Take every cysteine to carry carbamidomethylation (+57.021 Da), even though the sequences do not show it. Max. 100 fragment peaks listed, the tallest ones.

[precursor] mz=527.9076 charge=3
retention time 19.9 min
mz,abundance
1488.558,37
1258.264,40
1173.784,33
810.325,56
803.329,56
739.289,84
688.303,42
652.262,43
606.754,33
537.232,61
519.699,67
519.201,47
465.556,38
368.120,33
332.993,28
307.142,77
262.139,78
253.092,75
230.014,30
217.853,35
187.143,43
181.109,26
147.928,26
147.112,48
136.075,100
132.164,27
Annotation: 147.112 [y1+ +K], 307.142 [y2+ +C], 537.232 [y4+ +TE], 652.262 [y5+ +D], 739.289 [y6+ +S], 810.325 [y7+ +A]
Best candidate: SNQITVEASDTECK
Conf.: fairly confident
Could also be: none close
Elemental formula: C62H104N18O28S
Calculated monoisotopic mass: 1580.6988 Da
Intensity explained: 29%
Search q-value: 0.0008
Protein: UPF0409 lipoprotein (MSMEI_5270, I7FS93)
Organism: Mycolicibacterium smegmatis
Order taken from the database: S1-E7, T11-E12

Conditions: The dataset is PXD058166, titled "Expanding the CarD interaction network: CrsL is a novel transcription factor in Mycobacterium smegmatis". Biological source: Mycolicibacterium smegmatis. FLAG pull-downs were used to find interaction partners of the essential transcription factor CarD and of ApeB in Mycobacterium smegmatis. Eluates from CarD-FLAG, ApeB-FLAG and untagged wild-type strains were analysed at exponential and stationary growth phase, one run each. The sample: material: cells; genotype: CarD-FLAG; treatment: anhydrotetracycline induction; dose: 1 ng/mL anhydrotetracycline; time: stationary phase (24 h); medium: Middlebrook 7H9 with 0.2% glycerol and 0.05% Tween 80; extract: anti-FLAG immunoprecipitation eluate. Protein cleavage by trypsin. Measured on Orbitrap Fusion Lumos (HCD).